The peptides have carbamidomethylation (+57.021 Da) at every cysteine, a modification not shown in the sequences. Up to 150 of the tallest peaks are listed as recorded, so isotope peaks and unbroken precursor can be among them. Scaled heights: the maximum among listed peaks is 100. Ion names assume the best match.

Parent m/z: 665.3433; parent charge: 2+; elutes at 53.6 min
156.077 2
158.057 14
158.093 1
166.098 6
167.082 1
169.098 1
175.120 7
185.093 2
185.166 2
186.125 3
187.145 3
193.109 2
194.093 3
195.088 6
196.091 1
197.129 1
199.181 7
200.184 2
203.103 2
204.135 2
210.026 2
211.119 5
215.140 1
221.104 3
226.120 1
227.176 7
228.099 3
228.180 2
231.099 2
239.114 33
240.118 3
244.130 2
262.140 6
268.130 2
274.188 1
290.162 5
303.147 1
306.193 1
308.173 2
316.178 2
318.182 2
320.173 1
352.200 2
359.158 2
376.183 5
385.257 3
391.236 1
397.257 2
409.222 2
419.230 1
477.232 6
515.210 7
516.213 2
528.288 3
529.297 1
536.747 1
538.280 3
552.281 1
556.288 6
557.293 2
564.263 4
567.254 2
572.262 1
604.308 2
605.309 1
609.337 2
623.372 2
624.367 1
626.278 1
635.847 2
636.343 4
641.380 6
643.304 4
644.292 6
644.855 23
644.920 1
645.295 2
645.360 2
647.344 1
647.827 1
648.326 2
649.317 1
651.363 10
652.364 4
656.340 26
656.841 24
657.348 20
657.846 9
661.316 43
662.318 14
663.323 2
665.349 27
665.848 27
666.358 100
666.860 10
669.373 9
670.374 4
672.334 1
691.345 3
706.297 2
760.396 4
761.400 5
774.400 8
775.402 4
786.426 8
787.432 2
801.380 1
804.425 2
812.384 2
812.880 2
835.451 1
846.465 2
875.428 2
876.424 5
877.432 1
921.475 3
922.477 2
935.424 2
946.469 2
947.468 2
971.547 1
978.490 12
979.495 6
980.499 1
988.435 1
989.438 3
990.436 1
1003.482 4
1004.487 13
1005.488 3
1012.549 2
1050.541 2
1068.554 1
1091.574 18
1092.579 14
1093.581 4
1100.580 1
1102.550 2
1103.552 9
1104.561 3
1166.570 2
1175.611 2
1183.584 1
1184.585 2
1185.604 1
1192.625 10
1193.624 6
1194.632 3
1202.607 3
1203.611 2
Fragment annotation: 167.08 internal PS-H2O, 185.09 internal PS, 187.15 internal TL-CO, 197.13 internal TL-H2O, 211.12 a2, 215.14 internal TL, 221.10 b2-H2O, 239.11 b2, 240.12 b2+i, 244.13 y2-H2O, 262.14 y2, 318.18 internal LGF, 352.20 b3, 359.16 y3-NH3, 376.18 y3, 409.22 b4, 419.23 internal TLGF, 477.23 y4, 515.21 internal PSTND, 516.21 internal PSTND+i, 538.28 b5-H2O, 556.29 b5, 557.29 b5+i, 564.26 y5, 641.38 a6, 643.30 y6-H2O, 644.29 y6-NH3, 645.30 y6-NH3+i, 651.36 b6-H2O, 652.36 b6-H2O+i, 656.34 parent-H2O^2, 656.84 parent-H2O^2+i, 657.35 parent-H2O^2+2i, 657.85 parent-H2O^2+3i, 661.32 y6, 662.32 y6+i, 663.32 y6+2i, 665.35 parent^2, 665.85 parent^2+i, 669.37 b6, 670.37 b6+i, 774.40 y7, 775.40 y7+i, 835.45 b8-H2O, 921.48 y8, 922.48 y8+i, 978.49 y9, 979.50 y9+i, 980.50 y9+2i, 1050.54 b10-H2O, 1068.55 b10, 1091.57 y10, 1092.58 y10+i, 1093.58 y10+2i, 1183.58 b11, 1192.63 y11, 1193.62 y11+i, 1194.63 y11+2i
Interpretation: HTLGFLPSTNDK, 99%
Formula: C59H92N16O19 | Intensity explained: 54% | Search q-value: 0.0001 | Protein: Succinate dehydrogenase [ubiquinone] flavoprotein subunit, mitochondrial (CHLRE_14g619133v5, A8HP06) | Organism: Chlamydomonas reinhardtii | Neutral mass: 1328.672 Da | Residues whose order the peaks leave open: none

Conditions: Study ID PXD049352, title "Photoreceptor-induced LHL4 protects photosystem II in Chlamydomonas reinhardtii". Source species: Chlamydomonas reinhardtii. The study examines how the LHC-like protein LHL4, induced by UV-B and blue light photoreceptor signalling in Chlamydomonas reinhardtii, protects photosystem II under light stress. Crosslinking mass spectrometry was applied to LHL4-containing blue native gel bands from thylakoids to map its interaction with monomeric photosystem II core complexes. The protein sample was treated with trypsin for digestion. The data come from Orbitrap Exploris 480.